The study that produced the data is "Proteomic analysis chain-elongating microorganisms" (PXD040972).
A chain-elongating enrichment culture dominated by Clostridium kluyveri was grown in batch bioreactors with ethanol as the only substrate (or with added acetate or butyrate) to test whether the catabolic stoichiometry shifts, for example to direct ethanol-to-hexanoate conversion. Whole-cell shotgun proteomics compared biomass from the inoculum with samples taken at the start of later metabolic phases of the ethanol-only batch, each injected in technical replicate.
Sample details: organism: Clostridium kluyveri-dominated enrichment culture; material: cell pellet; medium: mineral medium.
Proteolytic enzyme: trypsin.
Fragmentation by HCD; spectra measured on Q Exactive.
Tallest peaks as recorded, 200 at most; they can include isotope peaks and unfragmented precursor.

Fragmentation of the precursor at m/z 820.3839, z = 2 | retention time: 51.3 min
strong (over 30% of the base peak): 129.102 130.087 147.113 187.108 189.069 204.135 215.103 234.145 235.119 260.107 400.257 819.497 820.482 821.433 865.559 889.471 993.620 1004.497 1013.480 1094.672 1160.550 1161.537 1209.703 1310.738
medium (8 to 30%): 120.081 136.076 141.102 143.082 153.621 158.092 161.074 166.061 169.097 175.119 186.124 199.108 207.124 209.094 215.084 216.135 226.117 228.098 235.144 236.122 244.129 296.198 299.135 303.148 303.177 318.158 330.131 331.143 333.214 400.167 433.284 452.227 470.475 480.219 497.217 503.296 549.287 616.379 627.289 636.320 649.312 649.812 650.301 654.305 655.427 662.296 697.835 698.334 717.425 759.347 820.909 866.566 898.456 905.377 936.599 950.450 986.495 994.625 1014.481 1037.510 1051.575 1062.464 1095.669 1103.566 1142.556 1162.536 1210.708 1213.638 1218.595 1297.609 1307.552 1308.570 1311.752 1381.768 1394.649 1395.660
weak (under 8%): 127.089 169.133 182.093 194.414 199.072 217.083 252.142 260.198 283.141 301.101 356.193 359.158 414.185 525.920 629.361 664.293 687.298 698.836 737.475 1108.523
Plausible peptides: {"GSTPHFDYVSSEVSK": "confident, 99%"}
Modifications: none; Molecular formula: C72H106N18O26; Theoretical neutral mass: 1638.7526 Da; Precursor error: +0.4 ppm; Intensity explained: 29%; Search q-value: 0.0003; Observed mass: 1638.753 Da
Annotation: immonium F (120.081); y1-H2O (129.102); y1-NH3 (130.087); immonium Y (136.076); y1 (147.113); y2-H2O (216.135); b3-H2O (228.098); y2 (234.145); y3 (333.214); a5 (452.227); b5 (480.219); internal PHFD (497.217); y5 (549.287); b6 (627.289); y6 (636.320); y11(2+) (649.312); y11(2+)+i (649.812); y12(2+) (697.835); y12(2+)+i (698.334); y12(2+)+2i (698.836); internal PHFDYV (759.347); y8 (898.456); b8 (905.377); y9 (1013.480); y9+i (1014.481); y10 (1160.550); y11 (1297.609); b12 (1307.552); y12 (1394.649); y12+i (1395.660)